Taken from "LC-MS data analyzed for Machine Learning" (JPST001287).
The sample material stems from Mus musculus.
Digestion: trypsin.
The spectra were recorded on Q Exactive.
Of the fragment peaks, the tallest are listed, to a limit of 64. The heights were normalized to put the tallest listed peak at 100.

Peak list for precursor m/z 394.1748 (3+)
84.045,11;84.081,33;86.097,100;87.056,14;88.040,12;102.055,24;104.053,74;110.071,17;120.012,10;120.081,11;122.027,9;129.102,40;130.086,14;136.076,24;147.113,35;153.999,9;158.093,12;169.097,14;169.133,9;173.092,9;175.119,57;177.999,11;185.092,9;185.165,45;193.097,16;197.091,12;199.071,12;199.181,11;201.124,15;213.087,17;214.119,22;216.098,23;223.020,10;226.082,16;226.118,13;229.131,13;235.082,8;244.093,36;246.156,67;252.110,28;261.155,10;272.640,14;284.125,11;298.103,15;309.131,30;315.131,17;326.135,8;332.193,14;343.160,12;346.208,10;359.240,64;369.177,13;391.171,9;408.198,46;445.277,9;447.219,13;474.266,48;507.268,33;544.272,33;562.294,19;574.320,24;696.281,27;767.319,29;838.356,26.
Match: VNEAAC(+119.00)DIAR
Estimated confidence: 0.90
Monoisotopic mass: 1179.5012 Da
Error: +1.1 ppm
Cleavages seen: 8 of 9
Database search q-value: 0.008
Neutral mass: 1179.503 Da
Residues the ladder does not order: V1-N2
Ions assigned:
84.045,11 = imm E-H2O;84.081,33 = ?;86.097,100 = imm L/I;87.056,14 = imm N;88.040,12 = imm D;102.055,24 = imm E;104.053,74 = ?;110.071,17 = ?;120.012,10 = ?;120.081,11 = ?;122.027,9 = ?;129.102,40 = ?;130.086,14 = ?;136.076,24 = ?;147.113,35 = ?;153.999,9 = ?;158.093,12 = y1-NH3;169.097,14 = ?;169.133,9 = ?;173.092,9 = ?;175.119,57 = y1;177.999,11 = ?;185.092,9 = ?;185.165,45 = ?;193.097,16 = ?;197.091,12 = b2-NH3;199.071,12 = ?;199.181,11 = ?;201.124,15 = ?;213.087,17 = ?;214.119,22 = b2;216.098,23 = ?;223.020,10 = ?;226.082,16 = ?;226.118,13 = ?;229.131,13 = y2-NH3;235.082,8 = ?;244.093,36 = ?;246.156,67 = y2;252.110,28 = ?;261.155,10 = ?;272.640,14 = ?;284.125,11 = ?;298.103,15 = ?;309.131,30 = ?;315.131,17 = NEA internal;326.135,8 = b3-NH3;332.193,14 = ?;343.160,12 = b3;346.208,10 = ?;359.240,64 = y3;369.177,13 = ?;391.171,9 = ?;408.198,46 = ?;445.277,9 = ?;447.219,13 = ?;474.266,48 = y4;507.268,33 = ?;544.272,33 = ?;562.294,19 = ?;574.320,24 = ?;696.281,27 = y5;767.319,29 = y6;838.356,26 = y7.